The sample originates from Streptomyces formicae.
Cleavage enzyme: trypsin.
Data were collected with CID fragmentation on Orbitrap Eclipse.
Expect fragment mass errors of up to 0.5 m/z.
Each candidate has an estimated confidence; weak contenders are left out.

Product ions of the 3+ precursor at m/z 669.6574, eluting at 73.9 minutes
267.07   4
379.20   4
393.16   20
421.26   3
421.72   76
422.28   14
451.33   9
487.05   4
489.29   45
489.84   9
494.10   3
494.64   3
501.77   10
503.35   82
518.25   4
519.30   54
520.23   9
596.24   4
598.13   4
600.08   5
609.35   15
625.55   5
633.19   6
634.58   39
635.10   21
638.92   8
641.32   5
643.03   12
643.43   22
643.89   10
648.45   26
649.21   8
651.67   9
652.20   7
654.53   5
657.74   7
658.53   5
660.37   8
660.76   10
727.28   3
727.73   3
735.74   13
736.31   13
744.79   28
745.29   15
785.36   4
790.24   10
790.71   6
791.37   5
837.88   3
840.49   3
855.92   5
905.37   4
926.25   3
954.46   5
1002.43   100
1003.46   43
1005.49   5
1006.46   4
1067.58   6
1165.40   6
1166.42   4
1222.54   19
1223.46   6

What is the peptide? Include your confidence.
[TMTpro]-VDEHGYPDFSFYAR
Assignment confidence: confident, 99%

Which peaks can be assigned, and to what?
b4++ 393.16; b5++ 421.72; y8++ 501.77; b6++ 503.35; b2 519.30; b2 13C 520.23; b8++ 609.35; y5 643.43; b3 648.45; y12-H2O++ 735.74; y12++ 744.79; b4 785.36; y6 790.24; y7 905.37; y8 1002.43; y8 13C 1003.46; b6 1005.49; b6 13C 1006.46; y9 1165.40; y9 13C 1166.42; y10 1222.54; y10 13C 1223.46

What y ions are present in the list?
y5, y6, y7, y8, y9, y10 and y12.

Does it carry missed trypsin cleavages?
No site was missed.